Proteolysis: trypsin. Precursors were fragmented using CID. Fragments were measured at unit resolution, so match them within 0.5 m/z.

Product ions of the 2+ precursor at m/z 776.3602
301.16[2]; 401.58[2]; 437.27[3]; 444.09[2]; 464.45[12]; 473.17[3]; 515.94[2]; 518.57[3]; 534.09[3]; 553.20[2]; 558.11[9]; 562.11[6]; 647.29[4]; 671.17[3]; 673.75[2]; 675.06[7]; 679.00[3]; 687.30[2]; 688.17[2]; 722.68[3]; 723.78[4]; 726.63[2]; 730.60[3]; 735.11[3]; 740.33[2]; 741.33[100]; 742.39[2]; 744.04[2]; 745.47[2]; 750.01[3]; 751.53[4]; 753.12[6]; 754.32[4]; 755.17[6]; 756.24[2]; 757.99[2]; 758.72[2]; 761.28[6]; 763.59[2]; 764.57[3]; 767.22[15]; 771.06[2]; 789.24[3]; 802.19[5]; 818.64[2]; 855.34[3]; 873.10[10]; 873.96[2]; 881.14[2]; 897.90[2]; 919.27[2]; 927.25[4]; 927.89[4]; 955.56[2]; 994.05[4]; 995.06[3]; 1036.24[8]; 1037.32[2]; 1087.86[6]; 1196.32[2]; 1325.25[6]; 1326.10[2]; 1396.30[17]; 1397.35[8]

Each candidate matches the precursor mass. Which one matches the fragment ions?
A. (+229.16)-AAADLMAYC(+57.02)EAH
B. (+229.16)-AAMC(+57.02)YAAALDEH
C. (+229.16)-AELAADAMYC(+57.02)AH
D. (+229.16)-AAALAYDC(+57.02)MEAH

Result: A, (+229.16)-AAADLMAYC(+57.02)EAH. Matches among the b and y ions: 14 for A, 4 for B, 4 for C and 5 for D.

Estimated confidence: 99%
Interpreted peaks:
  515.94 y4
  558.11 b4
  671.17 b5
  679.00 y5
  750.01 y6
  767.22 p-18(2+)
  802.19 b6
  873.10 b7
  873.96 b7+i
  994.05 y8
  995.06 y8+i
  1036.24 b8
  1037.32 b8+i
  1196.32 b9
  1325.25 b10
  1326.10 b10+i
  1396.30 b11
  1397.35 b11+i